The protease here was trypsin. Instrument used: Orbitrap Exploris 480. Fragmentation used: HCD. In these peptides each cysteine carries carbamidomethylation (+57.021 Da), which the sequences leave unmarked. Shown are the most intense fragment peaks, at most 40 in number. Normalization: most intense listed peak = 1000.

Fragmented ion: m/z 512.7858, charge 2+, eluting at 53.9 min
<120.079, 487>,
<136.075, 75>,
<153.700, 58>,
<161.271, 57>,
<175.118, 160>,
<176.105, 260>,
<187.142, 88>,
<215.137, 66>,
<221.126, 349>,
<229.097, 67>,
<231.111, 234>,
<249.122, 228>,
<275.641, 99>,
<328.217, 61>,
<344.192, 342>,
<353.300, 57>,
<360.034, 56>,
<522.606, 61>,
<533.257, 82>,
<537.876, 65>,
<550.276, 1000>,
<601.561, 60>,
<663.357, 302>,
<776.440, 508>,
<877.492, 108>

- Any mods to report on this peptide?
  None.

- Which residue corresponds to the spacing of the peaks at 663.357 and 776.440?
  Here the gap is 113.083, a match for leucine or isoleucine (L/I) with its residue mass of 113.084.

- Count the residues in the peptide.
  8 residues in total.

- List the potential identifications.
  1) FTLLPMFR (99%)

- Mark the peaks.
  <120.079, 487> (immonium F),
<136.075, 75> (unknown),
<153.700, 58> (unknown),
<161.271, 57> (unknown),
<175.118, 160> (y1),
<176.105, 260> (unknown),
<187.142, 88> (internal-TL-CO),
<215.137, 66> (internal-TL),
<221.126, 349> (a2),
<229.097, 67> (internal-PM),
<231.111, 234> (b2-H2O),
<249.122, 228> (b2),
<275.641, 99> (y4²⁺),
<328.217, 61> (unknown),
<344.192, 342> (b3-H2O),
<353.300, 57> (unknown),
<360.034, 56> (unknown),
<522.606, 61> (unknown),
<533.257, 82> (y4-NH3),
<537.876, 65> (unknown),
<550.276, 1000> (y4),
<601.561, 60> (unknown),
<663.357, 302> (y5),
<776.440, 508> (y6),
<877.492, 108> (y7)

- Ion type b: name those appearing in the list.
  b2.

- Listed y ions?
  y1, y4, y5, y6 and y7.

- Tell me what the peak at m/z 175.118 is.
  Peak at m/z 175.118, assigned y1: the last residue (R), charge 1+.

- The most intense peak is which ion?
  m/z 550.276, ion y4, the last 4 residues (PMFR), charge 1+.